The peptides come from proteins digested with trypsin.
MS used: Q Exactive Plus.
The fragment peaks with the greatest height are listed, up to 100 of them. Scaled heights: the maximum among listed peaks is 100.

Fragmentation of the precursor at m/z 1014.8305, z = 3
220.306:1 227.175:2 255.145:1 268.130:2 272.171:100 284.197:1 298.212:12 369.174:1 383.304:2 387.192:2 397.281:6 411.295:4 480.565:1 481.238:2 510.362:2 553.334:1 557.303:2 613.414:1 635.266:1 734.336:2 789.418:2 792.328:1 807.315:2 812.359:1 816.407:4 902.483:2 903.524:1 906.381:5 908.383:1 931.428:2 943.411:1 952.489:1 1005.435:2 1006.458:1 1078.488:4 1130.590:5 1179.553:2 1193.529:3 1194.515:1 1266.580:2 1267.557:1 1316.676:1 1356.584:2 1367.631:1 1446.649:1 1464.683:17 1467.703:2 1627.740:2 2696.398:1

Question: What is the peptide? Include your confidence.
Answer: IAIIVGDYGPMWVYPTSTFDC(+57.02)VVADPR
Estimated probability: 0.99

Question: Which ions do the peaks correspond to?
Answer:
272.17  y2
1464.68  y13
298.21  b3
397.28  int AIIV
1130.59  b11
1078.49  y9
411.30  b4
816.41  y7
931.43  y8
1179.55  y10
1266.58  y11
1627.74  y14
557.30  y5
227.18  int II
902.48  b9
510.36  b5
383.30  a4
387.19  y3
1316.68  b12
1367.63  y12
1446.65  y13-H2O
255.15  y2-NH3

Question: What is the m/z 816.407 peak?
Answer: Peak m/z 816.407 -> y7: the last 7 residues (CVVADPR), charge 1+.

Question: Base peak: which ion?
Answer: m/z 272.171 is due to y2, that is, the last 2 residues (PR), charge 1+.

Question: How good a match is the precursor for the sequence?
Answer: By calculation the m/z is 1014.8295, which means an error of +1.0 ppm.

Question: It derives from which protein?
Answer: Sorting nexin-9 (Snx9, Q91VH2), residues 232 to 258.